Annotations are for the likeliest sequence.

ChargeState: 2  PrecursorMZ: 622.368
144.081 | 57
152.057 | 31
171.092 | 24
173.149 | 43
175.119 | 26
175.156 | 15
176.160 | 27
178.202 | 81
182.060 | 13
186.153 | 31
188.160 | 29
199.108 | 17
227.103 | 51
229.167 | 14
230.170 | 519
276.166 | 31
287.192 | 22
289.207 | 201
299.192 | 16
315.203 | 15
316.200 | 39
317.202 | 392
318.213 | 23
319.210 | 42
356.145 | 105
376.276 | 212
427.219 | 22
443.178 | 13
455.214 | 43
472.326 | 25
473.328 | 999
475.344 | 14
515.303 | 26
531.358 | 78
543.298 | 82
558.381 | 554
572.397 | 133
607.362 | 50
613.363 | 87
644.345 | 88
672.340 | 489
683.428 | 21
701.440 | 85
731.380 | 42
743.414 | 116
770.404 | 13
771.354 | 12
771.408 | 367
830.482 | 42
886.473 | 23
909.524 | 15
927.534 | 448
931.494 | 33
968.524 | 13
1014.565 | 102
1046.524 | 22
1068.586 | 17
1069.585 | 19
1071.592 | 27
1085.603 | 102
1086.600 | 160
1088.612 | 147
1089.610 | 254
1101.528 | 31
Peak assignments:
199.108: internal PE-CO
227.103: internal PE
230.170: whole tag
289.207: a1+
317.202: b1+
356.145: internal PEE
376.276: y1+
455.214: internal PEEV
473.328: y2+
515.303: a3+
543.298: b3+
572.397: y3+
613.363: p-H2O++
644.345: a4+
672.340: b4+
683.428: y4-H2O+
701.440: y4+
743.414: a5+
771.408: b5+
830.482: y5+
909.524: y6-H2O+
927.534: y6+
Candidates, best first:
* [TMT6plex]-SPEEVPK[TMT6plex] (0.99)
Molecular formula: C50[13C]8H96N10[15N]2O17
Calculated mass: 1242.7225 Da
Bond coverage: 6 of 6
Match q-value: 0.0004
Stretches of unproven order: none

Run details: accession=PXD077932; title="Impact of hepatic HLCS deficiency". The sample comes from Mus musculus. Proteins were subjected to digestion with trypsin. The mass spectrometer used was Orbitrap Fusion Lumos, with HCD as the fragmentation method.